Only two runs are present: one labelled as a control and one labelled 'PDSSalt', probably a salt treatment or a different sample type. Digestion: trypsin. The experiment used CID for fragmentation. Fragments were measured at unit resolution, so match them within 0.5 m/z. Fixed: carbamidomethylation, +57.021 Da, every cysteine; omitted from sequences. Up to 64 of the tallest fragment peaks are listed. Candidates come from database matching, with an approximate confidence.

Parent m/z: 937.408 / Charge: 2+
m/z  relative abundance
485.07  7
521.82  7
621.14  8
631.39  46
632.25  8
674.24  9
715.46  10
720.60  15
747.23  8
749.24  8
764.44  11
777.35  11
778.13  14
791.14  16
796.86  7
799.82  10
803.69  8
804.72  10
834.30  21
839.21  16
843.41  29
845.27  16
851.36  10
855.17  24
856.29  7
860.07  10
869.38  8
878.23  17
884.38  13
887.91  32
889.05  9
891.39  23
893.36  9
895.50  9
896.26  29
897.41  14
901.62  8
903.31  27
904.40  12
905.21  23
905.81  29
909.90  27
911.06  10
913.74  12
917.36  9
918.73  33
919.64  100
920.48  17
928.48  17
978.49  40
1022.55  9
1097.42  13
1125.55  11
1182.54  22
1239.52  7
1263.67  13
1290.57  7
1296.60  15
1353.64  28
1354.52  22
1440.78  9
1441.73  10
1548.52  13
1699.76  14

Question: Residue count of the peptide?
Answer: Peptide length = 21 residues.

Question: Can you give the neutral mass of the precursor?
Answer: 1872.801 Da, obtained as 2 × (m/z − 1.00728).

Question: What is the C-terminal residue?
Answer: It is arginine (R).

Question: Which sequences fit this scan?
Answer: TSSSASGGGGFSGGGGNNM[Oxidation]LR 99%

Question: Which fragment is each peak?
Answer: 674.24 b9-H2O, 749.24 b10, 777.35 y7, 799.82 y18++, 834.30 y8, 843.41 y19++, 891.39 y9, 896.26 b11, 897.41 b11 iso1, 928.48 p-H2O++, 978.49 y10, 1097.42 b14, 1125.55 y11, 1182.54 y12, 1239.52 y13, 1296.60 y14, 1353.64 y15, 1354.52 y15 iso1, 1440.78 y16, 1441.73 y16 iso1, 1699.76 b20

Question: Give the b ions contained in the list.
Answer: b10, b11, b14 and b20.

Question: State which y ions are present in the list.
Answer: y7, y8, y9, y10, y11, y12, y13, y14, y15, y16, y18 and y19.

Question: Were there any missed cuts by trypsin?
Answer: It has none.